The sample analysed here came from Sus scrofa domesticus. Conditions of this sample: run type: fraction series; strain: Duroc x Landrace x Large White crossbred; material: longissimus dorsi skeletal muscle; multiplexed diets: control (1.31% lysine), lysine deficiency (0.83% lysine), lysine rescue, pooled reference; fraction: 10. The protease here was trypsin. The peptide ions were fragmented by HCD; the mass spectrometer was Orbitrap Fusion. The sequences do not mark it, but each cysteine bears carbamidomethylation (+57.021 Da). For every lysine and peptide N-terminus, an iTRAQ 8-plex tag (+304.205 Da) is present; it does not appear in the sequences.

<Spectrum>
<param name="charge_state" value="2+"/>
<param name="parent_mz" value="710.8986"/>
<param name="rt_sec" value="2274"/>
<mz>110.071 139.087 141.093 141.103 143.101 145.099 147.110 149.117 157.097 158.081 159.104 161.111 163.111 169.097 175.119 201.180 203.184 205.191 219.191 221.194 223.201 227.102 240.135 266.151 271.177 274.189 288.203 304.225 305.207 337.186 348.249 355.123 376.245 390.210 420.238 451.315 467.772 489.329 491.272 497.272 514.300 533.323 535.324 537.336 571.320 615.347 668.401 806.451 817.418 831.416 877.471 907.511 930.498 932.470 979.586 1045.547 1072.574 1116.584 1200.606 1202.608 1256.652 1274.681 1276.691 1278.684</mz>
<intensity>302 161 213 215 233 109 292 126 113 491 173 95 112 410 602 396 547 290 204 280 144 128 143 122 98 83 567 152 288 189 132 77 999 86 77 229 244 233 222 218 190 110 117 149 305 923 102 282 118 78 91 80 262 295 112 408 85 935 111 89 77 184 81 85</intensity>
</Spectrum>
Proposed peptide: AITTDTPELR
How sure: near certain, 99%
Monoisotopic mass: 1419.7876 Da
Share of listed intensity explained: 34%
Bond coverage: 7 of 9
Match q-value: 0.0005
Precursor neutral mass: 1419.783 Da
Cleavage: one end was not made by the enzyme
Order not fixed by the main ion series: T4-D5, P7-E8
Identified fragments:
y1	175.119
y2-NH3	271.177
y2	288.203
a1	348.249
b1	376.245
b2	489.329
y4-NH3	497.272
y4	514.300
y5	615.347
b5	806.451
y7	831.416
b6	907.511
y8	932.470
y9	1045.547